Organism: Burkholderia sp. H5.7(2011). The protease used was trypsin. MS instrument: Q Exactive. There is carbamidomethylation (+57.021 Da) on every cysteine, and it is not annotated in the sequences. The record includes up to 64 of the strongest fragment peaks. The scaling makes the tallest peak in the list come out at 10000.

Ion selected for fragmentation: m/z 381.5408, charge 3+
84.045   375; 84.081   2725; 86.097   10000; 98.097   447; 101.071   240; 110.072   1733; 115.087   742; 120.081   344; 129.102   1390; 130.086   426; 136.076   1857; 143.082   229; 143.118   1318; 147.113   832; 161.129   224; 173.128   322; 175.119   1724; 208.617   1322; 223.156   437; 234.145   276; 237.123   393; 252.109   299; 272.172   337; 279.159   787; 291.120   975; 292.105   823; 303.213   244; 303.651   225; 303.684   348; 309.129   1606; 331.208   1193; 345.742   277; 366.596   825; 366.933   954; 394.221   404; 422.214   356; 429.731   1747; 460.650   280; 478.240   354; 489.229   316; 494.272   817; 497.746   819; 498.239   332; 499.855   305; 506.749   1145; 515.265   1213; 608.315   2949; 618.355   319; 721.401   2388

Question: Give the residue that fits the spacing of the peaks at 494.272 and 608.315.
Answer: The residue matching the gap of 114.043 is asparagine (N), residue mass 114.043.

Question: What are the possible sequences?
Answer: LGNHINYGVR
How sure: 99%

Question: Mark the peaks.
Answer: {"y1+": 175.119, "y3+": 331.208, "y4+": 494.272, "y5+": 608.315, "y6+": 721.401, "y7++": 429.731, "y9++": 515.265, "b4+": 422.214, "y8-NH3++": 478.240, "y9-NH3++": 506.749, "a2+": 143.118, "a4+": 394.221, "int(NH)": 252.109, "int(GNH)": 309.129, "imm(L/I)": 86.097, "imm(H)": 110.072, "imm(Y)": 136.076}

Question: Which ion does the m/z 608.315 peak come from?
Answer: The ion y5+ gives the peak at m/z 608.315; it corresponds to the last 5 residues (NYGVR), charge 1+.